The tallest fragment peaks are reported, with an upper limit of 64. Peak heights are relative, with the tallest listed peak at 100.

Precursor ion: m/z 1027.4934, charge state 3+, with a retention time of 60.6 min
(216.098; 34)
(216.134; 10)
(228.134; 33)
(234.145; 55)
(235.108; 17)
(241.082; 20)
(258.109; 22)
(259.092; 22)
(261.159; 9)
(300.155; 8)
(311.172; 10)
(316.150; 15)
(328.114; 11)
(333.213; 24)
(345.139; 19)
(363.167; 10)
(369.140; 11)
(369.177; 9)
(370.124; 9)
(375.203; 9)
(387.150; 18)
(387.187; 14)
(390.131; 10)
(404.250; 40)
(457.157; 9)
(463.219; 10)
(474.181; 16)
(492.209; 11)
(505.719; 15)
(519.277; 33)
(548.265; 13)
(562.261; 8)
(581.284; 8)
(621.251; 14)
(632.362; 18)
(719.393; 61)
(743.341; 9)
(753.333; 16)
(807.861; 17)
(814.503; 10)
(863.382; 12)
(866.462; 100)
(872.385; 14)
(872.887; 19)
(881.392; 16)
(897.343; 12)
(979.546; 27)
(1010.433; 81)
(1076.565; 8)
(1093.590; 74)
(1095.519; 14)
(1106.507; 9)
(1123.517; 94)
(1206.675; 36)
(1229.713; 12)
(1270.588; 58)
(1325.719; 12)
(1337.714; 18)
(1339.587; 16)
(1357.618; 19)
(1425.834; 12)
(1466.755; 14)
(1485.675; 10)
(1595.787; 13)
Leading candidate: LGWSHGDQEIFSQEEMINLFSLDAVSK
Estimated probability: 99%
Mods: none
Formula: C137H206N34O45S
Calculated mass: 3079.4597 Da
Share of listed intensity explained: 89%
Bond coverage: 20 of 26
Taxon: Aliivibrio salmonicida
Peak identities:
y2 234.15
y3 333.21
y4 404.25
y5 519.28
y6 632.36
y7 719.39
y8 866.46
y9 979.55
y10 1093.59
y11 1206.68
y12 1337.71
y13 1466.76
y14 1595.79
b5 581.28
b7 753.33
b8 881.39
b9 1010.43
b9^2+ 505.72
b10 1123.52
b10^2+ 562.26
b11 1270.59
b12 1357.62
b13 1485.68
b13^2+ 743.34
b14^2+ 807.86
b15^2+ 872.39
y2-H2O 216.13
y10-NH3 1076.57
b8-H2O 863.38
a10 1095.52
internal SQ 216.10
internal IN 228.13
internal FS 235.11
internal EE-H2O 241.08
internal QE 258.11
internal EE 259.09
internal IF 261.16
internal LDA 300.16
internal SLD 316.15
internal SQE 345.14
internal FSQ 363.17
internal QEE-H2O 369.14
internal NLF 375.20
internal QEE 387.15
internal SLDA 387.19
internal EEM 390.13
internal FSLD 463.22
internal SQEE 474.18
internal FSQE 492.21
b15^2+ 13C 872.89

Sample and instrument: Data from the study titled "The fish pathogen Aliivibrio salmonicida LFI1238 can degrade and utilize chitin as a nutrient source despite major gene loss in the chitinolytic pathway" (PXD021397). The biological source of the sample is Aliivibrio salmonicida LFI1238. Sample details: strain: LFI1238; medium: minimal medium with 1% beta-chitin as sole carbon source; time: mid-exponential phase. Digestion was done with trypsin. The spectra come from Q Exactive, and fragmentation was by HCD.